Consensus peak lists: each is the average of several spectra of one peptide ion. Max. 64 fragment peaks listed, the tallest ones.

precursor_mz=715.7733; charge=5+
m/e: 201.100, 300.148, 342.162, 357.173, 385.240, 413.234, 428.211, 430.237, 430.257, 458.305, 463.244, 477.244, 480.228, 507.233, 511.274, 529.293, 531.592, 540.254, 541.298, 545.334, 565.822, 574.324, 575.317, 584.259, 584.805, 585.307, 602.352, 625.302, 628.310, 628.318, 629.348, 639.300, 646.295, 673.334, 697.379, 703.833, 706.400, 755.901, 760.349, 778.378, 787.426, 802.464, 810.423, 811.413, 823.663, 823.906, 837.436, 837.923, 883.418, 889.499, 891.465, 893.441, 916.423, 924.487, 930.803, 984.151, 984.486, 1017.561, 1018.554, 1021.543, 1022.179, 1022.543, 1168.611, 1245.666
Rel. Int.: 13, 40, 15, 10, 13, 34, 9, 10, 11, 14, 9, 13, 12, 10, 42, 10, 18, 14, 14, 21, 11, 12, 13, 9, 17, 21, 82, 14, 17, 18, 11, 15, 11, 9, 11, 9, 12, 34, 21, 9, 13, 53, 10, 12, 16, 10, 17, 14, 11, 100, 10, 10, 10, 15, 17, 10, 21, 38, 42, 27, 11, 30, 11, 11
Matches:
  LGIPMIYGIDAVHGHNNVYGATIFPHNVGLGATR 0.60
  other 0.40
Annotation: 511.274 y10++; 574.324 y6; 584.805 y11++; 585.307 y11++ isotope; 755.901 y15++; 787.426 y8; 837.436 y16++; 893.441 b17-NH3++; 924.487 y9; 984.151 y28+++; 984.486 y28+++ isotope; 1021.543 y10; 1022.543 y10 isotope; 1168.611 y11

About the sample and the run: Origin (species): Zea mays. Fragmentation technique: CID.